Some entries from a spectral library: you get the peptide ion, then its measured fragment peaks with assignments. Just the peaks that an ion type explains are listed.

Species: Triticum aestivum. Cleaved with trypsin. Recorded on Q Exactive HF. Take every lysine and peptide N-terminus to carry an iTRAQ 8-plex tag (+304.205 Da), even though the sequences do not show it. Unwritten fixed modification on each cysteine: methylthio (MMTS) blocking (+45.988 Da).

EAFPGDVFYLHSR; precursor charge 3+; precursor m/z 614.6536
110.071=384 "Imm-H"
136.075=464 "Imm-Y"
155.081=255 "int(PG)"
175.118=408 "y1"
251.149=123 "int(LH)"
262.150=158 "y2"
270.108=639 "int(PGD)"
382.181=150 "y3-NH3"
399.209=227 "y3"
434.252=718 "b1"
477.294=154 "a2"
505.289=999 "b2"
512.292=477 "y4"
595.797=121 "y10 2+"
624.361=306 "a3"
652.357=898 "b3"
675.355=643 "y5"
822.424=610 "y6"
825.403=112 "b12-H2O 2+"
921.459=650 "b6"
1020.521=231 "b7"
1093.532=254 "y9"
1190.588=323 "y10"
Posterior probability: 99%